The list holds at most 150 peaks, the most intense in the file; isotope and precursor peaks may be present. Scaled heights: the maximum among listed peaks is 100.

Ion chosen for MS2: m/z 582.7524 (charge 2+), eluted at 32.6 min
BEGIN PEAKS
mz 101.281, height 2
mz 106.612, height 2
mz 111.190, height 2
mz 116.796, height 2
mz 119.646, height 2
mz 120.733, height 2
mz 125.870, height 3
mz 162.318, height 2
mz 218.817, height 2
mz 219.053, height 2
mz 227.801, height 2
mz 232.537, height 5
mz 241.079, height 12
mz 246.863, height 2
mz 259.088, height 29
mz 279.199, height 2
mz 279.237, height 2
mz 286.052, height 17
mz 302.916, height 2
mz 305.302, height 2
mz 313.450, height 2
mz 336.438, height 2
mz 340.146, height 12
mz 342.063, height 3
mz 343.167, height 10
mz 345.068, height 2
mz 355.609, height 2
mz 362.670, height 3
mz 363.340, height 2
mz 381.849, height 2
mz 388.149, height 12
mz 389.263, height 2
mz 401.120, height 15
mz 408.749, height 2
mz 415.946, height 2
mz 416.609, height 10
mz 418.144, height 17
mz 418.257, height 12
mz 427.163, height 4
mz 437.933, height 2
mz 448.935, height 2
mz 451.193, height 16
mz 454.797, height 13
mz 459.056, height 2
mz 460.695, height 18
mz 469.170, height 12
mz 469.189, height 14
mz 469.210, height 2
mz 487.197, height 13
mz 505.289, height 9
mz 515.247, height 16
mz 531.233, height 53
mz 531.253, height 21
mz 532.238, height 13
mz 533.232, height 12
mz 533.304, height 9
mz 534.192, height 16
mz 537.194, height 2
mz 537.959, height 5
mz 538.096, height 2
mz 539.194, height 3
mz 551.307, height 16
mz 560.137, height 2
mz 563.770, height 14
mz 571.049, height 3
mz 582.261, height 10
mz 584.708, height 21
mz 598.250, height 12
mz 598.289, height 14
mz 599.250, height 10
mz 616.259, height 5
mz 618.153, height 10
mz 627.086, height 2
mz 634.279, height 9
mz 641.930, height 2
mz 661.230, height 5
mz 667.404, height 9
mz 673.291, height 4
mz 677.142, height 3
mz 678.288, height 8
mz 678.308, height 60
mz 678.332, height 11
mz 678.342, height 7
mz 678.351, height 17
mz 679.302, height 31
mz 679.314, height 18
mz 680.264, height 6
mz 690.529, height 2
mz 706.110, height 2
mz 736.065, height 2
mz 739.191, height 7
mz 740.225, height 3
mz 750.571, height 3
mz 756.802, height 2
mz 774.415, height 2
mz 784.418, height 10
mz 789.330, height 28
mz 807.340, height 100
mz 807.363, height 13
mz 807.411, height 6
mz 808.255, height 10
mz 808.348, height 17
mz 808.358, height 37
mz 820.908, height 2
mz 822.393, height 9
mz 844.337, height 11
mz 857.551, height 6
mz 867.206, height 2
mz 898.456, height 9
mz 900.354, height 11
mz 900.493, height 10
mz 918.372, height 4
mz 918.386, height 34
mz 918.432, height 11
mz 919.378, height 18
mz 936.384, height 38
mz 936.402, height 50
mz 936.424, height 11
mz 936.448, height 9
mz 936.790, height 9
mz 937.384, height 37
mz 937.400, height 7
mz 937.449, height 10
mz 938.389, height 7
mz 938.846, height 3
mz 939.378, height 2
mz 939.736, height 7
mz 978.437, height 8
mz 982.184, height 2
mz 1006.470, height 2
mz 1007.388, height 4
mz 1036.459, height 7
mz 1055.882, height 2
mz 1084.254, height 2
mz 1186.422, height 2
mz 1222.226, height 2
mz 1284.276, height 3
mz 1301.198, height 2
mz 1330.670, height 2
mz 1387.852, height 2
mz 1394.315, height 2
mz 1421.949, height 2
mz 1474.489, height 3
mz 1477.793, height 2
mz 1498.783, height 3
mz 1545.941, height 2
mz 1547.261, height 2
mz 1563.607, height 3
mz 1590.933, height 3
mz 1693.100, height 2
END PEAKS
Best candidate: EVEEFLY(+79.97)R
Estimated confidence: secure
Modifications: phosphorylation on Y7
Precursor error: +0.2 ppm
Explained intensity: 28%
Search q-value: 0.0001
Species: Homo sapiens
Order not fixed by the main ion series: E1-V2, Y7-R8
Peak assignments:
  807.340 y5
  678.308 y4
  531.233 y3
  936.384 y6
  789.330 y5-H2O
  919.378 y6-NH3
  418.144 y2
  401.120 y2-NH3
  469.189 b4-H2O
  532.238 y3 iso1
  487.197 b4
  340.146 b3-H2O
  634.279 b5
  616.259 b5-H2O
  918.372 y6-H2O

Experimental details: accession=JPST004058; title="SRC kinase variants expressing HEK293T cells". The sample analysed here came from Homo sapiens. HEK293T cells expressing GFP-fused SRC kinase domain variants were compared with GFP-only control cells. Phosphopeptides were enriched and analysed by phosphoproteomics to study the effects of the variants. Sample conditions: strain: HEK293T; material: cell lysate; extract: TiO2 phosphopeptide enrichment. Proteolytic enzyme: trypsin.